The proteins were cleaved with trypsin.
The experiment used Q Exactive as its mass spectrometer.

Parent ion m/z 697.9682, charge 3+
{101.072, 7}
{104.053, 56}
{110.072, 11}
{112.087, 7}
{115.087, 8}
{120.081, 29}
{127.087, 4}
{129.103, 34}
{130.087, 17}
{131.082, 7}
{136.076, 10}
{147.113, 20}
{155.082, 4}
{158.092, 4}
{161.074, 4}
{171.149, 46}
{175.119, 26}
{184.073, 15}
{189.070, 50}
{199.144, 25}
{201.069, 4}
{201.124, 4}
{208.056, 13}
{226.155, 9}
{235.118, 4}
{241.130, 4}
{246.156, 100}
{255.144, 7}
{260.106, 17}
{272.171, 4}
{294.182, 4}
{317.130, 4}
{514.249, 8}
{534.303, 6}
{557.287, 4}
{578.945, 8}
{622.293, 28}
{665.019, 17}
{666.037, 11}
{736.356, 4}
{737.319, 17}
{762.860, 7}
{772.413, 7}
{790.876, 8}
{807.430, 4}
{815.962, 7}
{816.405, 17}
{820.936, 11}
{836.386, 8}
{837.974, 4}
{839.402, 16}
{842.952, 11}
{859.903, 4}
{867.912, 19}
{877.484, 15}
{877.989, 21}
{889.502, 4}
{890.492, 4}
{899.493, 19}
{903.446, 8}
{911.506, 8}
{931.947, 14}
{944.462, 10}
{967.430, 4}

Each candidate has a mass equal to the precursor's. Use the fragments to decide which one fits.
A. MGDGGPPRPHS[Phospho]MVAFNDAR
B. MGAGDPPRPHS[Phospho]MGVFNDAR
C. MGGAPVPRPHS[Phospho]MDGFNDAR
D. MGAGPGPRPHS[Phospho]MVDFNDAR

Option D, MGAGPGPRPHS[Phospho]MVDFNDAR. The counts of b and y ions that match are 4 for A, 6 for B, 5 for C and 9 for D.

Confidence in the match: 0.99
Peak assignments: 104.053 is imm(M), 110.072 is imm(H), 112.087 is imm(R-NH3), 120.081 is imm(F), 127.087 is int GP-CO, 155.082 is int GP, 158.092 is y1-NH3, 161.074 is a2, 175.119 is y1, 189.070 is b2, 235.118 is int PH, 246.156 is y2, 260.106 is b3, 317.130 is b4, 514.249 is b11-H3PO4^2, 622.293 is y5, 737.319 is y6, 790.876 is y14-H3PO4^2, 836.386 is y7, 839.402 is y15-H3PO4^2, 867.912 is y16-H3PO4^2, 931.947 is y18-H3PO4^2, 967.430 is y8